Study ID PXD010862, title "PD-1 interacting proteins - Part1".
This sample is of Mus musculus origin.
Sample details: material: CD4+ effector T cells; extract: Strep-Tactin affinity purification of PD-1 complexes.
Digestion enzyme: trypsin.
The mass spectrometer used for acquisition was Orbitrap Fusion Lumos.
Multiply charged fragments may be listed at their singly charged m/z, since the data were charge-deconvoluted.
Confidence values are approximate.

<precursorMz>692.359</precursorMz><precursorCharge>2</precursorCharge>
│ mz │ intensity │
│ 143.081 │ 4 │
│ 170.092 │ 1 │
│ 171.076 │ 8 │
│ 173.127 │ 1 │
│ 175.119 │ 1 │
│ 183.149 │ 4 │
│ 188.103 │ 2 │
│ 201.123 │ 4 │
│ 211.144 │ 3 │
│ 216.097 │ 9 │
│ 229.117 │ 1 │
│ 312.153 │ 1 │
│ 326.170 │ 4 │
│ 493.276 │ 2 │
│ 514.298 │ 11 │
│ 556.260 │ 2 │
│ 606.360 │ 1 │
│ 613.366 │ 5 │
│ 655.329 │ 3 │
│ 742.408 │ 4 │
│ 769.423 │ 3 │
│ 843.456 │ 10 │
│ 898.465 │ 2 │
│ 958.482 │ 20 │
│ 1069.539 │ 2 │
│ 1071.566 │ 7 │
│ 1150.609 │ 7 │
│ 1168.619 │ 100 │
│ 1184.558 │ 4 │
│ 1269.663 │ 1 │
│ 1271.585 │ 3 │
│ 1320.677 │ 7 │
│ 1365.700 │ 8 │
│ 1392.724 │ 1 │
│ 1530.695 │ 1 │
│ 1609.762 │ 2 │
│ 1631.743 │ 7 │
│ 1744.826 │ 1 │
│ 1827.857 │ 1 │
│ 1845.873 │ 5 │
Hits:
1. (+57.02)-GTPLDTEVPLER: strong, 90%
Formula: C59H98N16O22; Monoisotopic mass: 1382.7042 Da; Share of listed intensity explained: 75%; Backbone bonds with an ion: 9 of 11; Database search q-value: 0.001; Measured neutral mass: 1382.703 Da
Marked peaks:
y_1	175.119
internal PL-28	183.149
a_2	188.103
internal LD-28	201.123
internal PL	211.144
b_2	216.097
internal LD	229.117
internal PLD	326.170
y_4	514.298
internal PLDTE	556.260
y_5	613.366
internal PLDTEV	655.329
y_6	742.408
y_7	843.456
y_8	958.482
y_9	1071.566
y_10-18	1150.609
y_10	1168.619
y_11	1269.663